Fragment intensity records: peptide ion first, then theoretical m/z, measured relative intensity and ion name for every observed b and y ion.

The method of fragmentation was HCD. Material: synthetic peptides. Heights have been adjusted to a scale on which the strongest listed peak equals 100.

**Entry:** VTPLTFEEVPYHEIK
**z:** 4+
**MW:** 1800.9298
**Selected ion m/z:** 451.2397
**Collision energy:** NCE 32
#mz|Height|Annotation
147.113|14|y1
201.123|34|b2
260.197|16|y2
263.653|5|y4++
298.176|3|b3
345.184|3|y5++
389.239|7|y3
393.711|78|y6++
411.260|1|b4
443.245|9|y7++
526.298|29|y4
572.288|3|y9++
689.362|22|y5
786.414|100|y6
788.419|6|b7
885.483|6|y7
917.461|1|b8
1014.525|3|y8
1143.568|1|y9

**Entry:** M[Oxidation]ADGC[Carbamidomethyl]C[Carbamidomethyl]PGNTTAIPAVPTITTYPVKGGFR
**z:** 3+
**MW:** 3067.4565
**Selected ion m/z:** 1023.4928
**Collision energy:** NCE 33
#mz|Height|Annotation
175.119|8|y1
219.080|9|b2
334.107|9|b3
380.727|6|y7++
391.128|9|b4
436.230|9|y4
462.259|2|y8++
512.782|2|y9++
551.159|8|b5
563.306|7|y10++
564.325|4|y5
619.848|8|y11++
670.372|4|y12++
711.190|14|b6
718.898|66|y13++
760.446|43|y7
768.433|8|y14++
852.478|20|y16++
865.264|2|b8
923.510|20|y8
1024.557|48|y9
1080.354|4|b10
1125.605|34|y10
1179.644|4|y23++
1238.689|10|y11
1252.439|12|b12
1339.737|9|y12
1365.523|9|b13
1436.790|100|y13
1535.858|4|y14
1606.895|4|y15
1703.948|34|y16

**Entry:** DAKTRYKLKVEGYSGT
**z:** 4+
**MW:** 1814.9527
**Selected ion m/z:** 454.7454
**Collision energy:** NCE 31
#mz|Height|Annotation
120.066|100|y1
177.087|12|y2
187.071|24|b2
286.661|6|b5++
315.166|7|b3
368.889|8|b9+++
401.912|27|b10+++
432.240|11|b7++
444.926|17|b11+++
463.933|9|b12+++
467.589|6|y12+++
488.782|9|b8++
501.272|5|y13+++
518.288|25|b13+++
541.298|25|y10++
547.298|26|b14+++
552.830|16|b9++
566.305|27|b15+++
572.315|23|b5
602.364|9|b10++
666.885|11|b11++
695.396|15|b12++
700.880|15|y12++
776.928|17|b13++
976.557|4|b8